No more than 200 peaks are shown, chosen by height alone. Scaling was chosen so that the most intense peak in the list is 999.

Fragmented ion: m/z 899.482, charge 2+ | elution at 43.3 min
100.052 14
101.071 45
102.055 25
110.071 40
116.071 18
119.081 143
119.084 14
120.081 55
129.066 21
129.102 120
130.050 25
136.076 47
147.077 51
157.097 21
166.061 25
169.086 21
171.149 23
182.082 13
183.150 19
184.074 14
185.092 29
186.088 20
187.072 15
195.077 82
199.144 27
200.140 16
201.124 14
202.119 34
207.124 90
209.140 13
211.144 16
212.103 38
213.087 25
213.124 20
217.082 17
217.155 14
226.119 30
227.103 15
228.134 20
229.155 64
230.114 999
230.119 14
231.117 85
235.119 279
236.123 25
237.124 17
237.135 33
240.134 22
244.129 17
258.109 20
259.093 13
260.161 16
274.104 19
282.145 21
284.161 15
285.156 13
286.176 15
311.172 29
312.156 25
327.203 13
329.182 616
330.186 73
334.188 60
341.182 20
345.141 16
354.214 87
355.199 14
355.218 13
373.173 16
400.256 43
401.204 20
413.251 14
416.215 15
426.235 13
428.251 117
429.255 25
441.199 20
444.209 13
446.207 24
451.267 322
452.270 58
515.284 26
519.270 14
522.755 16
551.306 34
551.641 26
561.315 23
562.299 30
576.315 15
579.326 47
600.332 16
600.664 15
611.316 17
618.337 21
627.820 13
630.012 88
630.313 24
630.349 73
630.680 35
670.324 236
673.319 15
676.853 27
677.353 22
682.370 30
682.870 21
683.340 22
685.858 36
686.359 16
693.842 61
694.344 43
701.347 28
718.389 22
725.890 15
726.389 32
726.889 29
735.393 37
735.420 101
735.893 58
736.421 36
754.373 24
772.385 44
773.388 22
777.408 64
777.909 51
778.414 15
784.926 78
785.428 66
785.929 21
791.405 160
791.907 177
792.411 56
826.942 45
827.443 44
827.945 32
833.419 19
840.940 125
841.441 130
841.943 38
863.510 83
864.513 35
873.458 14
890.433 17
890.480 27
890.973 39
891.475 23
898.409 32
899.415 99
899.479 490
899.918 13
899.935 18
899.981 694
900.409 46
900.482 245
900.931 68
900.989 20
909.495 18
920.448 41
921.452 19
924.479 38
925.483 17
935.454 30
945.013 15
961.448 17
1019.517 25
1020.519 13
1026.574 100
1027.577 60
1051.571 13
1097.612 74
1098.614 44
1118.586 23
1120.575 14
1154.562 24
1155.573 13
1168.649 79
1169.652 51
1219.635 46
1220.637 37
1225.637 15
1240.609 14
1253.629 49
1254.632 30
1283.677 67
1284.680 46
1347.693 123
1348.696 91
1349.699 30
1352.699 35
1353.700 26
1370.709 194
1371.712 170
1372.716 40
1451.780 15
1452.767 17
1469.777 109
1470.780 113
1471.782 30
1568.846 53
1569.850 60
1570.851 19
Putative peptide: TQVVSDAAYKGVQPHVV
ID confidence: 0.99
PTMs: none
Chemical formula: C80H128N22O25
Share of listed intensity explained: 75%
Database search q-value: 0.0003
Species: Mus musculus
Stretches of unproven order: T1-Q2
Ion assignments:
217.155,y2
354.214,y3
451.267,y4
579.326,y5
735.420,y7
863.510,y8
1026.574,y9
1097.612,y10
1168.649,y11
1283.677,y12
1370.709,y13
685.858,y13^2
1469.777,y14
735.393,y14^2
1568.846,y15
784.926,y15^2
230.114,b2
329.182,b3
428.251,b4
515.284,b5
630.313,b6
701.347,b7
772.385,b8
935.454,b9
1120.575,b11
1219.635,b12
1347.693,b13
791.405,b15^2
840.940,b16^2
199.144,y2-18
562.299,y5-17
718.389,y7-17
576.315,y11-17^2
1352.699,y13-18
676.853,y13-18^2
726.389,y14-18^2
212.103,b2-18
213.087,b2-17
311.172,b3-18
312.156,b3-17
683.340,b7-18
754.373,b8-18
202.119,a2
400.256,a4
890.480,precursor-18^2
890.973,precursor-17^2
899.479,precursor^2
129.102,int GV-28
157.097,int GV
187.072,int DA
200.140,int QV-28
207.124,int PH-28
209.140,int HV-28
226.119,int QP
228.134,int QV
235.119,int PH
237.135,int HV
258.109,int DAA
274.104,int SDA
285.156,int GVQ
286.176,int VVS
327.203,int QVV
334.188,int PHV
345.141,int SDAA
373.173,int VSDA
401.204,int VVSD
413.251,int KGVQ
101.071,immonium Q
110.071,immonium H
136.076,immonium Y
231.117,b2 iso1
236.123,int PH iso1
330.186,b3 iso1
355.218,y3 iso1
429.255,b4 iso1
452.270,y4 iso1
677.353,y13-18^2 iso1
686.359,y13^2 iso1
726.889,y14-18^2 iso1
735.893,y14^2 iso1
736.421,y7 iso1
773.388,b8 iso1
785.428,y15^2 iso1
785.929,y15^2 iso2
791.907,b15^2 iso1
792.411,b15^2 iso2
841.441,b16^2 iso1
841.943,b16^2 iso2
864.513,y8 iso1
891.475,precursor-17^2 iso1
899.981,precursor^2 iso1
900.482,precursor^2 iso2
900.989,precursor^2 iso3
1027.577,y9 iso1
1098.614,y10 iso1
1169.652,y11 iso1
1220.637,b12 iso1
1284.680,y12 iso1
1348.696,b13 iso1
1349.699,b13 iso2
1353.700,y13-18 iso1
1371.712,y13 iso1
1372.716,y13 iso2
1470.780,y14 iso1
1471.782,y14 iso2
1569.850,y15 iso1
1570.851,y15 iso2

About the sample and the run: This one is from Mus musculus. Conditions of this sample: material: brain; strain: C57BL/KS; genotype: Lepr db/+; health: lean control; time: age 15 weeks. The experiment did not involve protease digestion of the sample. Ion dissociation was performed by HCD.